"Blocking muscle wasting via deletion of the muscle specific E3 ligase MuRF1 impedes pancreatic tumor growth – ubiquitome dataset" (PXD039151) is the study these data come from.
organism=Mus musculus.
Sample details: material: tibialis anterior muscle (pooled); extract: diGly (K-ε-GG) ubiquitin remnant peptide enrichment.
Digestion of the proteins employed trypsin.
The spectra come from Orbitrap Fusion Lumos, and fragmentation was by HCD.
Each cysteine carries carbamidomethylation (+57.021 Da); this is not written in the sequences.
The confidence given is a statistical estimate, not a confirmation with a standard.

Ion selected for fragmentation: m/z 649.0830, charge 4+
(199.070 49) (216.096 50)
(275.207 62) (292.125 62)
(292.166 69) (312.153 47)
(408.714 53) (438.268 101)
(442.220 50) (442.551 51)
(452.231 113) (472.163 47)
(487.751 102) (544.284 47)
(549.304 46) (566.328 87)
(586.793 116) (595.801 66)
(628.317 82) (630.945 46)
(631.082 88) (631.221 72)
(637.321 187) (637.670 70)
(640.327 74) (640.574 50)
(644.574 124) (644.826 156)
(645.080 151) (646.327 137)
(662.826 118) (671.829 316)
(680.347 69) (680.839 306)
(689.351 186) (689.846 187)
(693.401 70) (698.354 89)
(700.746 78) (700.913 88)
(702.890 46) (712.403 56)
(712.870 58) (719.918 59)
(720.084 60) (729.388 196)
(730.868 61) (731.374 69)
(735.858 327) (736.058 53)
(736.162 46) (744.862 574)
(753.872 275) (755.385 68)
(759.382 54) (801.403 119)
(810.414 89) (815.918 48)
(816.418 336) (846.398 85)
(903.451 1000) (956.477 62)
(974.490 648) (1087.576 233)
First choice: ESLIM[Oxidation]HHVLNTSQLASSYQYKK, probability 99%
Calculated mass: 2592.3006 Da
Mass error: +0.9 ppm
Backbone bonds with an ion: 14 of 21
Observed mass: 2592.303 Da
Matched peaks: 199.070 -> b2-H2O; 216.096 -> internal-NT; 275.207 -> y2; 292.166 -> internal-YK; 312.153 -> b3-H2O; 408.714 -> y6++; 438.268 -> y3; 452.231 -> y7++; 487.751 -> y8++; 544.284 -> y9++; 549.304 -> y4-NH3; 566.328 -> y4; 586.793 -> b10-H2O++; 595.801 -> b10++; 637.321 -> b11-H2O++; 644.574 -> prec-H2O++++; 644.826 -> prec-NH3++++; 645.080 -> prec-NH3++++ isotope; 646.327 -> b11++; 680.839 -> b12-H2O++; 689.846 -> b12++; 729.388 -> y5; 744.862 -> b13-H2O++; 753.872 -> b13++; 755.385 -> y19+++; 759.382 -> y13++; 801.403 -> b14-H2O++; 810.414 -> b14++; 815.918 -> y14++; 816.418 -> y6; 846.398 -> b7-H2O; 903.451 -> y7; 956.477 -> y8-H2O; 974.490 -> y8; 1087.576 -> y9